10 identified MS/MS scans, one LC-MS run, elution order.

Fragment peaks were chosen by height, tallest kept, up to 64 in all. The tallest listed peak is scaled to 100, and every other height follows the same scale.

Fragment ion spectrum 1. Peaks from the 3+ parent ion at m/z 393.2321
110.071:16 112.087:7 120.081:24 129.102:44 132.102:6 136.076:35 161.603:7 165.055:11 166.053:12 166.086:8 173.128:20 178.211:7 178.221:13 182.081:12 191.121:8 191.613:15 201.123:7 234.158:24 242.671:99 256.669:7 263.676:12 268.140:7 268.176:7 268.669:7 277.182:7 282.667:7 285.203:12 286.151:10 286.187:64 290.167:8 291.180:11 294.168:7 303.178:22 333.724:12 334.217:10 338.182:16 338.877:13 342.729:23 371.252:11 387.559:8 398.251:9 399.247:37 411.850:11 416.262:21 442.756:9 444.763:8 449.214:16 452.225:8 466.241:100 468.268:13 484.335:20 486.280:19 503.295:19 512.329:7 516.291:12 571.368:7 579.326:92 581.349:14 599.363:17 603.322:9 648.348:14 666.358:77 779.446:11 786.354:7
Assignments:
* 182.081 = y1
* 338.182 = y2
* 466.241 = y3
* 579.326 = y4
* 290.167 = y4(2+)
* 666.358 = y5
* 779.446 = y6
* 285.203 = b2
* 399.247 = b3
* 512.329 = b4
* 256.669 = b4(2+)
* 599.363 = b5
* 449.214 = y3-NH3
* 648.348 = y5-H2O
* 268.176 = b2-NH3
* 191.121 = b3-H2O(2+)
* 191.613 = b3-NH3(2+)
* 581.349 = b5-H2O
* 291.180 = b5-H2O(2+)
* 371.252 = a3
* 484.335 = a4
* 571.368 = a5
* 387.559 = parent-NH3(3+)
* 173.128 = LS-CO internal
* 201.123 = LS internal
* 398.251 = IQR internal
* 112.087 = immonium R-NH3
* 136.076 = immonium Y
Peptide call: RKNLSIQRY
Chance of being right: 0.99
Calculated mass: 1176.6727 Da; Source protein: Serine/threonine-protein kinase mTOR (MTOR, P42345)

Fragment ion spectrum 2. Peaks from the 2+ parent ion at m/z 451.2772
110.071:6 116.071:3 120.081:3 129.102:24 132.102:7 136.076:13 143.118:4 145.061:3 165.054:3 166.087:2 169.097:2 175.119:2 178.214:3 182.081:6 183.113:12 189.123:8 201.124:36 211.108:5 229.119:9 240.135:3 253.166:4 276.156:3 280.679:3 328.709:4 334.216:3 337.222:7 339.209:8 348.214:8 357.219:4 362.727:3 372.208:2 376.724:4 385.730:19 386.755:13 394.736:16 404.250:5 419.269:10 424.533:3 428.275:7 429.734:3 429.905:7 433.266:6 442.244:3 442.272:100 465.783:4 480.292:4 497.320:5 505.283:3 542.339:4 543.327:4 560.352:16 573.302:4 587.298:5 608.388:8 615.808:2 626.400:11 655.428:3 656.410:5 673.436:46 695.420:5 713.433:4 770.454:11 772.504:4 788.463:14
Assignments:
* 132.102 = y1
* 189.123 = y2
* 276.156 = y3
* 404.250 = y4
* 560.352 = y5
* 280.679 = y5(2+)
* 673.436 = y6
* 337.222 = y6(2+)
* 772.504 = y7
* 386.755 = y7(2+)
* 229.119 = b2
* 626.400 = b5
* 713.433 = b6
* 357.219 = b6(2+)
* 770.454 = b7
* 385.730 = b7(2+)
* 542.339 = y5-H2O
* 543.327 = y5-NH3
* 655.428 = y6-H2O
* 656.410 = y6-NH3
* 328.709 = y6-NH3(2+)
* 211.108 = b2-H2O
* 480.292 = b4-H2O
* 608.388 = b5-H2O
* 695.420 = b6-H2O
* 348.214 = b6-H2O(2+)
* 376.724 = b7-H2O(2+)
* 201.124 = a2
* 442.272 = parent-H2O(2+)
* 145.061 = SG internal
Peptide call: EVIRKSGL
Chance of being right: 0.99
Calculated mass: 900.5393 Da; Source protein: Methyl-CpG-binding domain protein 2 (MBD2, Q9UBB5)

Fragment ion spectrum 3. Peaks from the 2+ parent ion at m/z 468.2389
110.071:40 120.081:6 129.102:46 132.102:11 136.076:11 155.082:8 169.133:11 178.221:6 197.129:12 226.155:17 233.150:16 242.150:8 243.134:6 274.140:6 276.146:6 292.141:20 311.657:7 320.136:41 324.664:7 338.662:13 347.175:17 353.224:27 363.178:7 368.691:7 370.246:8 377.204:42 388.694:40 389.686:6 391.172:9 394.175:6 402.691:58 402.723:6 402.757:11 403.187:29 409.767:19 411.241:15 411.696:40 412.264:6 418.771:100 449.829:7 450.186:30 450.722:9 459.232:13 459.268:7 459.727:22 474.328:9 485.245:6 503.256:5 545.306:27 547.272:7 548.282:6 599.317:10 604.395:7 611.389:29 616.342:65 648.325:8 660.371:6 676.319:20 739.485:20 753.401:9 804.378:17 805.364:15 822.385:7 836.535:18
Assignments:
* 132.102 = y1
* 545.306 = y4
* 616.342 = y5
* 753.401 = y6
* 377.204 = y6(2+)
* 320.136 = b3
* 391.172 = b4
* 547.272 = b5
* 274.140 = b5(2+)
* 676.319 = b6
* 338.662 = b6(2+)
* 804.378 = b7
* 402.691 = b7(2+)
* 242.150 = y2-H2O
* 243.134 = y2-NH3
* 599.317 = y5-NH3
* 368.691 = y6-NH3(2+)
* 394.175 = b7-NH3(2+)
* 155.082 = a2
* 292.141 = a3
* 363.178 = a4
* 648.325 = a6
* 459.232 = parent-H2O(2+)
* 459.727 = parent-NH3(2+)
* 485.245 = AREQ internal
* 110.071 = immonium H
Peptide call: (pyro)-QAHAREQL
Chance of being right: 0.99
Calculated mass: 934.4621 Da; Source protein: 2-Hydroxyacid oxidase 2 (HAO2, Q9NYQ3)
Looks chimeric with: VPKHKLTL, charge 2, m/z 468.31; its peaks: b2 197.129, y2 233.150, y4 474.328, y5 611.389, y6 739.485, y7 836.535

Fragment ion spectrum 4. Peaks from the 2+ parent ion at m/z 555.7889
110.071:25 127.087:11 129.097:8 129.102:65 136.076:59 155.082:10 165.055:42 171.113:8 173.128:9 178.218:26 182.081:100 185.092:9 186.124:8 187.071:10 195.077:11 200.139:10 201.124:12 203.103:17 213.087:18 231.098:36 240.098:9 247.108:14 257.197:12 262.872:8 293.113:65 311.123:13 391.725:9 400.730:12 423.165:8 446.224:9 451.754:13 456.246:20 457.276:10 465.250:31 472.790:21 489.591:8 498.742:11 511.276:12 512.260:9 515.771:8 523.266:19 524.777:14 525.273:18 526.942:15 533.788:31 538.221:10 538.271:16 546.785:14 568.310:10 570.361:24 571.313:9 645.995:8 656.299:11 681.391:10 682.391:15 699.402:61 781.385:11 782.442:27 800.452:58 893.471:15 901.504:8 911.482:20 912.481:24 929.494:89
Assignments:
* 182.081 = y1
* 311.123 = y2
* 257.197 = b2
* 457.276 = b4
* 570.361 = b5
* 699.402 = b6
* 800.452 = b7
* 400.730 = b7(2+)
* 929.494 = b8
* 465.250 = b8(2+)
* 293.113 = y2-H2O
* 681.391 = b6-H2O
* 782.442 = b7-H2O
* 391.725 = b7-H2O(2+)
* 911.482 = b8-H2O
* 456.246 = b8-H2O(2+)
* 901.504 = a8
* 546.785 = parent-H2O(2+)
* 200.139 = KA internal
* 203.103 = ET-CO internal
* 213.087 = ET-H2O internal
* 231.098 = ET internal
* 136.076 = immonium Y
Peptide call: KKAEIETEY
Chance of being right: 0.99
Calculated mass: 1109.5605 Da; Source protein: SLIT-ROBO Rho GTPase-activating protein 1 (SRGAP1, Q7Z6B7)

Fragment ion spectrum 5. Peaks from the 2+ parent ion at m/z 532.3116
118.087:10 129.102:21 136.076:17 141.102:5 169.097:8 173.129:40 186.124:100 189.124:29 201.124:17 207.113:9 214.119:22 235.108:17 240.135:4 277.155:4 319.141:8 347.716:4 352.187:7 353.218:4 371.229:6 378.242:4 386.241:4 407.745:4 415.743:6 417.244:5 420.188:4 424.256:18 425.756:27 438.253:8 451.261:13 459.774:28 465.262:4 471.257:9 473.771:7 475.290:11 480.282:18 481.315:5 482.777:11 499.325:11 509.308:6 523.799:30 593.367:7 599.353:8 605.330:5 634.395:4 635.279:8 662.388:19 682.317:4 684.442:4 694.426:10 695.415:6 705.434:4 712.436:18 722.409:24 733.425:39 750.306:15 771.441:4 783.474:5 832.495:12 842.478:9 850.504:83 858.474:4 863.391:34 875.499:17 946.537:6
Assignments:
* 118.087 = y1
* 189.124 = y2
* 352.187 = y3
* 593.367 = y5
* 722.409 = y6
* 850.504 = y7
* 425.756 = y7(2+)
* 475.290 = y8(2+)
* 214.119 = b2
* 471.257 = b4
* 599.353 = b5
* 712.436 = b6
* 875.499 = b7
* 438.253 = b7(2+)
* 946.537 = b8
* 473.771 = b8(2+)
* 832.495 = y7-H2O
* 417.244 = y7-NH3(2+)
* 694.426 = b6-H2O
* 695.415 = b6-NH3
* 347.716 = b6-H2O(2+)
* 858.474 = b7-NH3
* 186.124 = a2
* 684.442 = a6
* 523.799 = parent-NH3(2+)
* 207.113 = YA-CO internal
* 235.108 = YA internal
* 277.155 = IY internal
* 353.218 = EKI-H2O internal
* 371.229 = EKI internal
* 386.241 = KEK internal
* 499.325 = KEKI internal
* 136.076 = immonium Y
Peptide call: NVKEKIYAV
Chance of being right: 0.99
Calculated mass: 1062.6073 Da; Source protein: SPATS2-like protein (SPATS2L, Q9NUQ6)

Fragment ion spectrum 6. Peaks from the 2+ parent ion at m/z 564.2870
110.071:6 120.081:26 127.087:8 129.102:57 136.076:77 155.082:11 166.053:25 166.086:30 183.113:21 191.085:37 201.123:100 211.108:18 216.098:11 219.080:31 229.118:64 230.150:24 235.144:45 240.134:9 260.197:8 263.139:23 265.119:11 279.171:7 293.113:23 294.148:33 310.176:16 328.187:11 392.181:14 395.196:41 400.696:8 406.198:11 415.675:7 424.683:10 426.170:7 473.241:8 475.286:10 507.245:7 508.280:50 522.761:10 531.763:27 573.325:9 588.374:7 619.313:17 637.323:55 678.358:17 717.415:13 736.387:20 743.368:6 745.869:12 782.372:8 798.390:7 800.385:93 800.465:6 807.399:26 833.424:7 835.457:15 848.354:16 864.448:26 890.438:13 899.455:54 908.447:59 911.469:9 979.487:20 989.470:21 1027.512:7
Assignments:
* 166.053 = y1
* 294.148 = y2
* 395.196 = y3
* 508.280 = y4
* 637.323 = y5
* 800.385 = y6
* 400.696 = y6(2+)
* 899.455 = y7
* 229.118 = b2
* 328.187 = b3
* 230.150 = y2-CH4SO
* 573.325 = y5-CH4SO
* 619.313 = y5-H2O
* 736.387 = y6-CH4SO
* 782.372 = y6-H2O
* 392.181 = y6-NH3(2+)
* 835.457 = y7-CH4SO
* 211.108 = b2-H2O
* 310.176 = b3-H2O
* 473.241 = b4-H2O
* 201.123 = a2
* 235.144 = VY-CO internal
* 263.139 = VY internal
* 265.119 = YE-CO internal
* 293.113 = YE internal
* 406.198 = YEL internal
* 507.245 = YELT internal
* 136.076 = immonium Y
Peptide call: EVVYELTKM(ox)
Chance of being right: 0.99
Calculated mass: 1126.5580 Da; Source protein: Mothers against decapentaplegic homolog 9 (SMAD9, O15198)
Looks chimeric with: M(ox)ATEDRQLF, charge 2, m/z 563.76; its peaks: y1 166.086, b2 219.080, y2 279.171, y5 678.358, y6 807.399, b7 848.354, y7 908.447, y8 979.487

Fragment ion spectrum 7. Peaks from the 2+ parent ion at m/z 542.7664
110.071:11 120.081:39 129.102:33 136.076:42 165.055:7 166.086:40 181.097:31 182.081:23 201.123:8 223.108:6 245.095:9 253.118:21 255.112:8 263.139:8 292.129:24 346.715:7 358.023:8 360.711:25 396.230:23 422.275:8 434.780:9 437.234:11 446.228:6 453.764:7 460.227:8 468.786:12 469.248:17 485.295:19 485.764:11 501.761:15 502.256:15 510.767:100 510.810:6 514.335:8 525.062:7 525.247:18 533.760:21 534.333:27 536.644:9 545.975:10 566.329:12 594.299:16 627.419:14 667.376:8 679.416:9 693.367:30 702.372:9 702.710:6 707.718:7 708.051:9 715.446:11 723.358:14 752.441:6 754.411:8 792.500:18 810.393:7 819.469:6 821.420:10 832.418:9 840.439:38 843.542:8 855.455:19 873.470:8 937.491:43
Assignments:
* 166.086 = y1
* 253.118 = y2
* 594.299 = y5
* 693.367 = y6
* 840.439 = y7
* 937.491 = y8
* 469.248 = y8(2+)
* 245.095 = b2
* 832.418 = b7
* 460.227 = b8(2+)
* 181.097 = b2-CH4SO
* 510.767 = parent-CH4SO(2+)
* 533.760 = parent-H2O(2+)
* 120.081 = immonium F
Peptide call: M(ox)PFVRGQSF
Chance of being right: 0.99
Calculated mass: 1083.5172 Da

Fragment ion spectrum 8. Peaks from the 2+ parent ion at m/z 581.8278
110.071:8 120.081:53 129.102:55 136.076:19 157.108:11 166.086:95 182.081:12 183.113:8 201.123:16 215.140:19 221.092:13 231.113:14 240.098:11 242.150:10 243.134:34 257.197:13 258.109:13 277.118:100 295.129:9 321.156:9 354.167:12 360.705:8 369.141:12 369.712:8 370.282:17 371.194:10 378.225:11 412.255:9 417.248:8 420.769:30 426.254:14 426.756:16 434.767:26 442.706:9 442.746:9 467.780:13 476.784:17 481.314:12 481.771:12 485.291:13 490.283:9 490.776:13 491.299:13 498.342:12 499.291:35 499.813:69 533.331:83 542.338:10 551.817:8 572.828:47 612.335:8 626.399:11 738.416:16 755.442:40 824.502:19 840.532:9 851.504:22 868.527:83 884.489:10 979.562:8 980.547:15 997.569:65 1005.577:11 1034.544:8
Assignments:
* 166.086 = y1
* 295.129 = y2
* 1034.544 = y8
* 257.197 = b2
* 370.282 = b3
* 498.342 = b4
* 626.399 = b5
* 755.442 = b6
* 378.225 = b6(2+)
* 868.527 = b7
* 434.767 = b7(2+)
* 997.569 = b8
* 499.291 = b8(2+)
* 277.118 = y2-H2O
* 481.314 = b4-NH3
* 738.416 = b6-NH3
* 369.712 = b6-NH3(2+)
* 851.504 = b7-NH3
* 426.254 = b7-NH3(2+)
* 979.562 = b8-H2O
* 980.547 = b8-NH3
* 490.283 = b8-H2O(2+)
* 490.776 = b8-NH3(2+)
* 840.532 = a7
* 572.828 = parent-H2O(2+)
* 215.140 = EL-CO internal
* 240.098 = QE-H2O internal
* 242.150 = LQ internal
* 243.134 = EL internal
* 258.109 = QE internal
* 371.194 = QEL internal
* 120.081 = immonium F
* 426.756 = b7-NH3(2+) iso1
Peptide call: KKLQQELEF
Chance of being right: 0.99
Calculated mass: 1161.6394 Da; Source protein: 26S proteasome regulatory subunit 6B (PSMC4, P43686)

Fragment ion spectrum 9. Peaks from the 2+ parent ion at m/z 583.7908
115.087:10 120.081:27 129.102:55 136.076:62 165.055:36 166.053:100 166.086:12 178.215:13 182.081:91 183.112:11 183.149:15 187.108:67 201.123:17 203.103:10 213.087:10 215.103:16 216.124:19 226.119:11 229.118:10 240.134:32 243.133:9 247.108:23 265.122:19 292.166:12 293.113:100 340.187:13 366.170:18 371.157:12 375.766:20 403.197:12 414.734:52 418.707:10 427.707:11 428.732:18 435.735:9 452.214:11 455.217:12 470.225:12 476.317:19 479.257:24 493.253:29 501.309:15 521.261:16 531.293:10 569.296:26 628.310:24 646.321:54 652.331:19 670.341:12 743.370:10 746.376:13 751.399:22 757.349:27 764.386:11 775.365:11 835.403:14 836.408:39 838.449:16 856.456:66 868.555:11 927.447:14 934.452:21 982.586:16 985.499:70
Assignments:
* 182.081 = y1
* 521.261 = y4
* 764.386 = y6
* 927.447 = y7
* 240.134 = b2
* 403.197 = b3
* 531.293 = b4
* 646.321 = b5
* 743.370 = b6
* 856.456 = b7
* 428.732 = b7(2+)
* 985.499 = b8
* 493.253 = b8(2+)
* 293.113 = y2-H2O
* 746.376 = y6-H2O
* 455.217 = y7-H2O(2+)
* 628.310 = b5-H2O
* 838.449 = b7-H2O
* 213.087 = DP internal
* 243.133 = LE internal
* 292.166 = KY internal
* 340.187 = PLE internal
* 136.076 = immonium Y
Peptide call: (pyro)-QKYKDPLEY
Chance of being right: 0.99
Calculated mass: 1165.5655 Da; Source protein: Integrin alpha-D (ITGAD, Q13349)

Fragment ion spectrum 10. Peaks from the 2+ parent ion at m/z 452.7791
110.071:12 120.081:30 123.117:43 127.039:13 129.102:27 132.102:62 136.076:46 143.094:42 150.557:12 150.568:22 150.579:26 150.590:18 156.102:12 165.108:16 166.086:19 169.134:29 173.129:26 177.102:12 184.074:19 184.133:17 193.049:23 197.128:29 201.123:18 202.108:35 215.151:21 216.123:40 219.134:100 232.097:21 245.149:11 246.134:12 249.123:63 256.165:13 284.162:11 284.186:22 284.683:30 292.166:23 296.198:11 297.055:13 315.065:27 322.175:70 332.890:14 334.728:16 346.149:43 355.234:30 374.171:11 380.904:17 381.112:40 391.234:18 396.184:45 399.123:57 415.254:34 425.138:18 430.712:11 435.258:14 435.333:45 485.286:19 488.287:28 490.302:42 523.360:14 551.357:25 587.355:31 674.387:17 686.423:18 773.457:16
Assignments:
* 132.102 = y1
* 219.134 = y2
* 415.254 = y4
* 292.166 = b2
* 391.234 = b3
* 490.302 = b4
* 587.355 = b5
* 686.423 = b6
* 773.457 = b7
* 201.123 = y2-H2O
* 284.162 = PVS internal
* 296.198 = VVP internal
* 136.076 = immonium Y
Peptide call: YKVVPVSL
Chance of being right: 0.99
Calculated mass: 903.5430 Da

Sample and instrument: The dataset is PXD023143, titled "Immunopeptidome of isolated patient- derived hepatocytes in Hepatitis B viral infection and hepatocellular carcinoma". Organism(s): Homo sapiens. The sample: extract: HLA-I bound peptides (immunoprecipitation). Peptides analyzed as is, no protease digest. Fragmentation: HCD; instrument: Orbitrap Fusion Lumos.